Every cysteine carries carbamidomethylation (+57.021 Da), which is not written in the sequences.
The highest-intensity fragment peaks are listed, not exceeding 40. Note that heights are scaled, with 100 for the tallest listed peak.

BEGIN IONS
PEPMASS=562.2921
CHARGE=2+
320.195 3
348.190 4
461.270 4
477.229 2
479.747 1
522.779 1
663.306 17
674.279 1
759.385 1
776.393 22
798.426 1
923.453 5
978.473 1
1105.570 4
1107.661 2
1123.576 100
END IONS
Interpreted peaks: y4 = 477.229; y5 +W = 663.306; y6 +I = 776.393; y7 +F = 923.453; b2 +K[Lactyl]F = 348.190; b3 +I = 461.270; a2 = 320.195; prec = 1123.576
Leading candidate: K[Lactyl]FIWNSEK
P(correct): 90%
Mods: lactylation on K1 | Monoisotopic mass: 1122.5710 Da | Precursor error: -1.2 ppm | Backbone bonds with an ion: 4 of 7 | Organism: Mus musculus

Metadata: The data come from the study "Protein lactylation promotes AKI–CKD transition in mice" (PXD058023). The sample material stems from Mus musculus. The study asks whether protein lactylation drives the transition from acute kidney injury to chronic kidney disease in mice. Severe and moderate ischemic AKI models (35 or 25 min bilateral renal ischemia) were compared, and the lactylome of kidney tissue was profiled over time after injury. The sample: material: kidney. Enzyme used for proteolysis: trypsin. The mass spectrometer used for acquisition was timsTOF Pro. Fragments with a clear isotope pattern were recalculated as singly charged ions.